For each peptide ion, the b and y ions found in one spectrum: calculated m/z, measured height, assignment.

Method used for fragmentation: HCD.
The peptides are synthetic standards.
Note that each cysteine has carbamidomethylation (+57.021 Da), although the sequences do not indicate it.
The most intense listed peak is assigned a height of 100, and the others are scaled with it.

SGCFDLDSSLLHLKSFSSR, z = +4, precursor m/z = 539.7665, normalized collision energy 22
1. 145.0608=18 b2
2. 292.1454=2 y5²⁺
3. 305.0914=40 b3
4. 321.1786=1 y8³⁺
5. 349.1830=2 y3
6. 356.1928=1 y6²⁺
7. 358.8733=2 y9³⁺
8. 396.5680=3 y10³⁺
9. 412.7349=4 y7²⁺
10. 425.5787=5 y11³⁺
11. 452.1598=7 b4
12. 454.5894=24 y12³⁺
13. 481.2643=13 y8²⁺
14. 492.9317=22 y13³⁺
15. 496.2514=1 y4
16. 530.6264=21 y14³⁺
17. 537.8063=26 y9²⁺
18. 554.2715=2 b15³⁺
19. 567.1868=25 b5
20. 568.9687=40 y15³⁺
21. 583.2834=5 y5
22. 594.3484=19 y10²⁺
23. 603.2943=2 b16³⁺
24. 617.9915=100 y16³⁺
25. 637.8644=27 y11²⁺
26. 666.7981=1 b12²⁺
27. 671.3350=49 y17³⁺
28. 680.2708=6 b6
29. 681.3804=44 y12²⁺
30. 690.3422=12 y18³⁺
31. 711.3784=1 y6
32. 738.8939=36 y13²⁺
33. 795.2978=6 b7
34. 795.4359=10 y14²⁺
35. 852.9494=5 y15²⁺
36. 926.4836=2 y16²⁺
37. 969.3618=1 b9

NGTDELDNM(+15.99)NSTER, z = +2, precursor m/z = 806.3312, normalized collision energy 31
1. 172.0717=19 b2
2. 175.1190=21 y1
3. 273.1194=19 b3
4. 304.1616=13 y2
5. 388.1463=15 b4
6. 405.2092=20 y3
7. 492.2412=23 y4
8. 517.1889=12 b5
9. 548.2404=6 y9²⁺
10. 606.2842=30 y5
11. 612.7617=2 y10²⁺
12. 630.2729=4 b6
13. 670.2751=2 y11²⁺
14. 745.2999=5 b7
15. 749.3098=1 y13²⁺
16. 753.3196=22 y6
17. 867.3625=48 y7
18. 982.3895=100 y8
19. 1095.4735=53 y9
20. 1224.5161=24 y10
21. 1339.5431=32 y11
22. 1440.5907=2 y12

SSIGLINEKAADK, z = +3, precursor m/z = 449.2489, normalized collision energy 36
1. 147.1128=47 y1
2. 175.0713=35 b2
3. 262.1397=28 y2
4. 333.1768=10 y3
5. 388.2009=22 y7²⁺
6. 404.2140=55 y4
7. 444.7429=27 y8²⁺
8. 529.7957=34 y10²⁺
9. 532.3090=38 y5
10. 661.3515=40 y6
11. 775.3945=100 y7
12. 888.4785=54 y8
13. 1001.5626=6 y9
14. 1058.5841=9 y10

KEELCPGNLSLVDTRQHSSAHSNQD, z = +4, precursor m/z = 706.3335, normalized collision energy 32
1. 134.0448=6 y1
2. 258.1448=6 b2
3. 262.1034=12 y2
4. 330.6547=8 b5²⁺
5. 376.1463=7 y3
6. 379.1811=3 b6²⁺
7. 387.1874=7 b3
8. 407.6918=5 b7²⁺
9. 463.1783=4 y4
10. 464.7133=16 b8²⁺
11. 500.2715=23 b4
12. 521.2553=29 b9²⁺
13. 527.9048=3 y14³⁺
14. 564.7713=8 b10²⁺
15. 565.5995=8 y15³⁺
16. 594.6102=4 y16³⁺
17. 600.2372=14 y5
18. 632.3049=10 y17³⁺
19. 660.3021=85 b5
20. 671.2744=6 y6
21. 684.3060=49 y12²⁺
22. 721.6773=6 y20³⁺
23. 741.8195=34 y13²⁺
24. 758.3064=6 y7
25. 791.3536=61 y14²⁺
26. 814.3763=16 b7
27. 816.3959=7 b22³⁺
28. 845.3384=10 y8
29. 847.8957=59 y15²⁺
30. 854.4102=4 b23³⁺
31. 891.4117=100 y16²⁺
32. 928.4193=51 b8
33. 947.9537=18 y17²⁺
34. 1004.9752=9 y18²⁺
35. 1033.4860=5 y19²⁺
36. 1041.5034=8 b9
37. 1082.0123=9 y20²⁺
38. 1128.5354=5 b10

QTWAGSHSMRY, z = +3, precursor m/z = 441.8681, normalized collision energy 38
1. 182.0812=10 y1
2. 347.1605=37 y5²⁺
3. 390.6765=10 y6²⁺
4. 416.1928=1 b3
5. 419.1872=22 y7²⁺
6. 454.7058=25 y8²⁺
7. 469.2228=26 y3
8. 547.7454=1 y9²⁺
9. 556.2548=100 y4
10. 693.3137=18 y5
11. 780.3458=7 y6
12. 837.3672=21 y7
13. 908.4043=22 y8

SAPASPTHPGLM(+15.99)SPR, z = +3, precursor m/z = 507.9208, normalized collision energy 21
1. 159.0764=18 b2
2. 256.1292=5 b3
3. 327.1663=2 b4
4. 387.2024=16 y7²⁺
5. 414.1983=2 b5
6. 506.2556=1 y9²⁺
7. 554.7820=16 y10²⁺
8. 598.2980=28 y11²⁺
9. 633.8166=20 y12²⁺
10. 682.3430=100 y13²⁺
11. 773.3975=3 y7

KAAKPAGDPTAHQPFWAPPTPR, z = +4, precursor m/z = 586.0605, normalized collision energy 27
1. 175.1190=1 y1
2. 200.1394=2 b2
3. 235.6397=2 y4²⁺
4. 271.1765=2 b3
5. 272.1717=2 y2
6. 284.1661=84 y5²⁺
7. 319.6847=3 y6²⁺
8. 370.2085=10 b8²⁺
9. 373.2194=2 y3
10. 382.5403=3 b12³⁺
11. 399.2714=5 b4
12. 412.7243=1 y7²⁺
13. 425.2264=22 b13³⁺
14. 457.5774=4 b14³⁺
15. 470.2722=35 y4
16. 504.7773=2 b11²⁺
17. 506.6002=19 b15³⁺
18. 534.7849=12 y9²⁺
19. 534.9440=1 y14³⁺
20. 567.3250=100 y5
21. 568.6266=16 b16³⁺
22. 573.3067=15 b12²⁺
23. 592.3057=16 b17³⁺
24. 624.6566=1 b18³⁺
25. 637.3360=27 b13²⁺
26. 638.3621=26 y6
27. 648.3235=1 y18³⁺
28. 685.8624=1 b14²⁺
29. 714.7008=1 y20³⁺
30. 738.3799=3 y21³⁺
31. 739.4097=8 b8
32. 753.3860=1 y13²⁺
33. 759.3966=29 b15²⁺
34. 801.9124=5 y14²⁺
35. 824.4413=24 y7
36. 852.4363=17 b16²⁺
37. 887.9548=29 b17²⁺
38. 971.5098=2 y8
39. 971.9816=2 y18²⁺
40. 1008.5472=2 b11
41. 1068.5625=10 y9
42. 1145.6062=1 b12
43. 1273.6648=1 b13

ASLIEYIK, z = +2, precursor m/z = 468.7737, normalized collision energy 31
1. 147.1128=18 y1
2. 159.0764=29 b2
3. 260.1969=19 y2
4. 272.1605=5 b3
5. 333.1971=4 y5²⁺
6. 385.2445=1 b4
7. 389.7391=3 y6²⁺
8. 423.2602=28 y3
9. 552.3028=62 y4
10. 665.3868=100 y5
11. 778.4709=51 y6
12. 865.5029=26 y7

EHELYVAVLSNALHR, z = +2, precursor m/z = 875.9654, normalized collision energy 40
1. 175.1190=28 y1
2. 267.1088=99 b2
3. 312.1779=7 y2
4. 396.1514=100 b3
5. 425.2619=4 y3
6. 496.2990=4 y4
7. 509.2354=19 b4
8. 610.3420=5 y5
9. 672.2988=9 b5
10. 697.3740=11 y6
11. 771.3672=3 b6
12. 810.4581=15 y7
13. 842.4043=3 b7
14. 909.5265=15 y8
15. 941.4727=1 b8
16. 980.5636=36 y9
17. 1079.6320=30 y10
18. 1242.6953=28 y11
19. 1355.7794=15 y12
20. 1484.8220=11 y13

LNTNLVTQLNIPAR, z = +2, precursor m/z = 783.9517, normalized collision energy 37
1. 175.1190=15 y1
2. 228.1343=29 b2
3. 246.1561=3 y2
4. 329.1819=20 b3
5. 343.2088=54 y3
6. 443.2249=12 b4
7. 456.2929=10 y4
8. 556.3090=10 b5
9. 570.3358=23 y5
10. 683.4199=20 y6
11. 811.4785=21 y7
12. 884.4836=1 b8
13. 912.5261=100 y8
14. 1011.5945=71 y9
15. 1124.6786=20 y10
16. 1238.7216=13 y11
17. 1339.7692=11 y12

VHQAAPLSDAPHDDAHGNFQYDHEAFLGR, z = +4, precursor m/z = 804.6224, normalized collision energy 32
1. 175.1190=11 y1
2. 232.1404=4 y2
3. 237.1346=100 b2
4. 345.2245=5 y3
5. 365.1932=32 b3
6. 415.2194=11 y7²⁺
7. 436.2303=13 b4
8. 472.7329=5 y8²⁺
9. 492.2929=5 y4
10. 507.2674=24 b5
11. 554.2645=5 y9²⁺
12. 563.3300=11 y5
13. 691.8280=5 y11²⁺
14. 692.3726=12 y6
15. 710.3122=10 y18³⁺
16. 717.4042=4 b7
17. 742.6631=15 y19³⁺
18. 748.8495=7 y12²⁺
19. 766.3422=13 y20³⁺
20. 777.3602=15 y13²⁺
21. 804.6844=24 y21³⁺
22. 829.4315=27 y7
23. 833.6951=14 y22³⁺
24. 845.8896=12 y14²⁺
25. 871.3898=5 y23³⁺
26. 881.4083=11 y15²⁺
27. 903.7407=51 y24³⁺
28. 927.4198=22 y25³⁺
29. 938.9217=10 y16²⁺
30. 944.4584=11 y8
31. 951.0988=7 y26³⁺
32. 990.5003=6 b10
33. 996.4352=16 y17²⁺
34. 1064.9646=13 y18²⁺
35. 1107.5217=17 y9
36. 1113.4910=31 y19²⁺
37. 1149.0095=13 y20²⁺
38. 1206.5231=10 y21²⁺
39. 1235.5803=5 y10
40. 1250.0391=11 y22²⁺
41. 1306.5811=6 y23²⁺
42. 1355.1074=11 y24²⁺
43. 1382.6488=7 y11

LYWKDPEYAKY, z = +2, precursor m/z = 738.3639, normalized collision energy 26
1. 182.0812=5 y1
2. 277.1547=45 b2
3. 310.1761=54 y2
4. 381.2133=20 y3
5. 463.2340=18 b3
6. 466.7292=1 b7²⁺
7. 507.2505=6 y8²⁺
8. 544.2766=16 y4
9. 548.2609=4 b8²⁺
10. 583.7795=4 b9²⁺
11. 600.2902=100 y9²⁺
12. 647.8270=13 b10²⁺
13. 673.3192=3 y5
14. 681.8219=49 y10²⁺
15. 706.3559=68 b5
16. 770.3719=100 y6
17. 885.3989=49 y7
18. 932.4512=17 b7
19. 1013.4938=48 y8
20. 1095.5145=23 b8
21. 1166.5516=61 b9
22. 1199.5731=57 y9
23. 1294.6466=2 b10
24. 1362.6365=4 y10

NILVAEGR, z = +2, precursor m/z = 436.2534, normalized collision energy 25
1. 175.1190=1 y1
2. 228.1343=32 b2
3. 232.1404=5 y2
4. 266.1479=1 y5²⁺
5. 322.6899=1 y6²⁺
6. 341.2183=15 b3
7. 361.1830=3 y3
8. 379.2320=1 y7²⁺
9. 432.2201=24 y4
10. 440.2867=1 b4
11. 511.3239=1 b5
12. 531.2885=42 y5
13. 644.3726=100 y6
14. 757.4567=1 y7

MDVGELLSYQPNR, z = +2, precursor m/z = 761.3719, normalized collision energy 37
1. 175.1190=24 y1
2. 247.0747=85 b2
3. 289.1619=3 y2
4. 346.1431=9 b3
5. 386.2146=62 y3
6. 403.1646=4 b4
7. 514.2732=17 y4
8. 532.2072=8 b5
9. 645.2913=6 b6
10. 677.3365=33 y5
11. 764.3686=100 y6
12. 877.4526=85 y7
13. 990.5367=55 y8
14. 1119.5793=15 y9
15. 1176.6007=58 y10
16. 1275.6692=10 y11
17. 1390.6962=5 y12